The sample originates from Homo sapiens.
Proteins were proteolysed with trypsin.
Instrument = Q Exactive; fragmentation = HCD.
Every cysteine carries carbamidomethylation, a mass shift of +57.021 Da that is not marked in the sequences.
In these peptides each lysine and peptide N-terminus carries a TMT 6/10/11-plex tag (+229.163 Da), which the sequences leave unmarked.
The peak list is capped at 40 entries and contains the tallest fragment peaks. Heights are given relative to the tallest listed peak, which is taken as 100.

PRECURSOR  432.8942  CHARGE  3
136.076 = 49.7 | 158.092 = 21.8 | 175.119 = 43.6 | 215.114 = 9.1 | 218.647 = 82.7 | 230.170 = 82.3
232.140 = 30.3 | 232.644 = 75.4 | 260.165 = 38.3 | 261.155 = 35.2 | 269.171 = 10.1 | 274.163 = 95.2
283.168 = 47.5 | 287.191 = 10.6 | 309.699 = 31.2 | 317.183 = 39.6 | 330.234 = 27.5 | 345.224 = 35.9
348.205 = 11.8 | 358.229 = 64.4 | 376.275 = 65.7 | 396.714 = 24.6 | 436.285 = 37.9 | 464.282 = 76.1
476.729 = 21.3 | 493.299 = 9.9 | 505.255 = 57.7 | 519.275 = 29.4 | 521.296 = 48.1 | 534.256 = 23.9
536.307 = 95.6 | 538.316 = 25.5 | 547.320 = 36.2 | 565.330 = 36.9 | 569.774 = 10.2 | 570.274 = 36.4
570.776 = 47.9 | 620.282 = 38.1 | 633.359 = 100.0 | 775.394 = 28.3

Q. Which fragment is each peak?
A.
136.076: imm(Y)
158.092: y(1)-NH3
175.119: y(1)
215.114: y(2)-NH3
230.170: whole tag
232.140: y(2)
287.191: b(1)
330.234: a(2)
345.224: y(3)
358.229: b(2)
396.714: b(5)++
476.729: b(6)++
493.299: a(3)
505.255: y(4)
521.296: b(3)
620.282: y(5)
775.394: b(5)-NH3

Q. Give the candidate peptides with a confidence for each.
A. GAYRDCLGR
Posterior probability: 99%
Lower-ranked matches: none found

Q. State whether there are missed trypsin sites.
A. Yes, 1: after R4.